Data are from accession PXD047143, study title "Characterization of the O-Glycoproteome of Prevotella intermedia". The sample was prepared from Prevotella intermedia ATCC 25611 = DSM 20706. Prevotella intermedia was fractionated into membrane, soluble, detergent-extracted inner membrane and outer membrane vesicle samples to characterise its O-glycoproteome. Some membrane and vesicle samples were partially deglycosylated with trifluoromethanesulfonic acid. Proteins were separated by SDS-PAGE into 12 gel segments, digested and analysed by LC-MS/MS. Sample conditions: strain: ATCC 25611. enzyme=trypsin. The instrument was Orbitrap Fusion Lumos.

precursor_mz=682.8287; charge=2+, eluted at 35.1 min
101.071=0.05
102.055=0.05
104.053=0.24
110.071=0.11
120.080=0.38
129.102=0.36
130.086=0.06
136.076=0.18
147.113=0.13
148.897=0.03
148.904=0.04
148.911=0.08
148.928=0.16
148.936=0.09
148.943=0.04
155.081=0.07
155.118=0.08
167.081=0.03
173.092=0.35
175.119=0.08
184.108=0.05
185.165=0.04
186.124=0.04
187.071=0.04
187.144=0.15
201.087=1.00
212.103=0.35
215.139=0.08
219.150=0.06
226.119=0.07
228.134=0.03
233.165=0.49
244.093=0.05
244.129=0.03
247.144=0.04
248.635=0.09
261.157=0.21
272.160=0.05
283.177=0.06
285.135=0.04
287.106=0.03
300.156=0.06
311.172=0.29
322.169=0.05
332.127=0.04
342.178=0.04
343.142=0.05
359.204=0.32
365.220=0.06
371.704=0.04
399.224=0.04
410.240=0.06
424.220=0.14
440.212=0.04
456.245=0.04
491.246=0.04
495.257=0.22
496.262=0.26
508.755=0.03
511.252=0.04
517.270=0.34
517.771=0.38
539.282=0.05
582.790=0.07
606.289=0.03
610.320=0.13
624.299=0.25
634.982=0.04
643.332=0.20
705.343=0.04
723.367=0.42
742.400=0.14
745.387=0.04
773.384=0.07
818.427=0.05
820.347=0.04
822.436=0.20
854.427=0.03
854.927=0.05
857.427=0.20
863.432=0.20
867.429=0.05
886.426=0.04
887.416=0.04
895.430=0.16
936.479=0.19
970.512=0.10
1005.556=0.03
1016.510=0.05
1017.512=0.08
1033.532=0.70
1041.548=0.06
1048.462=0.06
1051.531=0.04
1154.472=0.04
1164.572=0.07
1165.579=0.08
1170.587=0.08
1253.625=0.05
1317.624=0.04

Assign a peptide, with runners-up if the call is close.
AEMPNVVEAYNK
Conf.: confident

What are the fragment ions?
immonium E = 102.055, immonium M = 104.053, y1-H2O = 129.102, y1-NH3 = 130.086, immonium Y = 136.076, y1 = 147.113, a2 = 173.092, internal PN-CO = 184.108, b2 = 201.087, internal PN = 212.103, y2-NH3 = 244.129, y2 = 261.157, internal VEA = 300.156, internal PNV = 311.172, b3 = 332.127, internal MPN = 343.142, internal VVEA = 399.224, internal PNVV = 410.240, y3 = 424.220, y4 = 495.257, y9-NH3++ = 508.755, y9++ = 517.270, y9++ iso1 = 517.771, internal PNVVE = 539.282, y10++ = 582.790, y5-H2O = 606.289, internal PNVVEA = 610.320, y5 = 624.299, y6 = 723.367, y7 = 822.436, y8 = 936.479, y9-NH3 = 1016.510, y9 = 1033.532, y10 = 1164.572, y10 iso1 = 1165.579